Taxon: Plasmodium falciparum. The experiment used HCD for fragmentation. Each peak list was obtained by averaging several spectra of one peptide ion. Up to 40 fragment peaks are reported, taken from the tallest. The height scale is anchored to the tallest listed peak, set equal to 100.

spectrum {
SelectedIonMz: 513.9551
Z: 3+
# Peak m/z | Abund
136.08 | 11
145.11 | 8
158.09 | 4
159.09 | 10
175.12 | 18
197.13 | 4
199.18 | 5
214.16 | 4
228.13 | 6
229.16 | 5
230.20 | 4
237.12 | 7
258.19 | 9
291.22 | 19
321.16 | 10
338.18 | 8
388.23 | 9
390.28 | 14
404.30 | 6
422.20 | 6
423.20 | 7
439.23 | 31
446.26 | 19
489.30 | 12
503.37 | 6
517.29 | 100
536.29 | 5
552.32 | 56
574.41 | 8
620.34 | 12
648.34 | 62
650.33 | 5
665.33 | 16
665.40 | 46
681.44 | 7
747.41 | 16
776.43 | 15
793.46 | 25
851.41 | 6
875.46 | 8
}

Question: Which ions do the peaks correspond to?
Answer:
y1 +R	175.12
y2 +Y	338.18
y3 +T	439.23
y4 +I	552.32
y5 +I	665.40
y6 +Q	793.46
b1 +(+144.10)-I	258.19
b3 +MG	446.26
b4 +A	517.29
b5 +M	648.34
b6 +V	747.41
b7 +Q	875.46
y1-NH3	158.09
y2-NH3	321.16
y3-NH3	422.20
y6-NH3	776.43
y6-H2O 2+	388.23
a1	230.20
a4	489.30
a5	620.34
int(VQ)	228.13
immonium Y	136.08
whole tag	145.11

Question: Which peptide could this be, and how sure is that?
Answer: (+144.10)-IMGAMVQIITYR
Match confidence: 99%

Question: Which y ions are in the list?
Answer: y1, y2, y3, y4, y5 and y6.

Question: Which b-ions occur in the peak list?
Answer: b1, b3, b4, b5, b6 and b7.

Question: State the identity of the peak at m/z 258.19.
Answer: The peak at m/z 258.19 is b1: the first residue (I), charge 1+.